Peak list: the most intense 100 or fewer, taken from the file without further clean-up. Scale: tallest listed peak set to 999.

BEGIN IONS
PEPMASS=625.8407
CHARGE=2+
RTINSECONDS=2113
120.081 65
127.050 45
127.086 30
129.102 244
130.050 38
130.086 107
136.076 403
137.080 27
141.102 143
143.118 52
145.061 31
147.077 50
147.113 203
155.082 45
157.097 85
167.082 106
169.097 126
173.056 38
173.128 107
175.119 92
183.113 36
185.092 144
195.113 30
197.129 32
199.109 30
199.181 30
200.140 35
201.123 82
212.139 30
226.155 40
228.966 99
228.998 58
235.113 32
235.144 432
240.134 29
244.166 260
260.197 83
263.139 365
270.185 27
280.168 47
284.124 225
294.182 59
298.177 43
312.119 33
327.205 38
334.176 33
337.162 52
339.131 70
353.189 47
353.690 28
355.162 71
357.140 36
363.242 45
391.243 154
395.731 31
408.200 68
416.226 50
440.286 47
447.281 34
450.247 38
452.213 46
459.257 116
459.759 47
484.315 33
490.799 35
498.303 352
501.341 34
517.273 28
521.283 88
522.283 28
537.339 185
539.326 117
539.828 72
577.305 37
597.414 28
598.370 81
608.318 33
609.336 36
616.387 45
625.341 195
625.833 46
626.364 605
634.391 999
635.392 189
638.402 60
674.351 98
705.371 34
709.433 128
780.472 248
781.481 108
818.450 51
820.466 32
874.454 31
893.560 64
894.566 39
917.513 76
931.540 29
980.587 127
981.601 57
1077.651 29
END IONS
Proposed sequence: VYAPADPPPVPK
P(correct): 0.99
Monoisotopic mass: 1249.6707 Da | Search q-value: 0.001 | Order not shown by the fragments: V1-Y2, P4-D6, P9-V10
Peak assignments: 147.113 y1, 244.166 y2, 440.286 y4, 537.339 y5, 634.391 y6, 917.513 y9, 459.257 y9^2, 263.139 b2, 334.176 b3, 129.102 y1-18, 130.086 y1-17, 226.155 y2-18, 235.144 a2, 240.134 int(APA), 284.124 int(PAD), 294.182 int(PPV), 355.162 int(APAD), 136.076 imm. Y, 137.080 imm. Y isotope, 459.759 y9^2 isotope, 635.392 y6 isotope

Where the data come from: Sample details: organism: Metallosphaera javensis and Candidatus Micrarchaeota ARM-1; material: whole cells; treatment: co-culture with symbiont ARM-1. Proteolysis was carried out with trypsin. Fragment spectra were generated by HCD and measured on Orbitrap Exploris 480.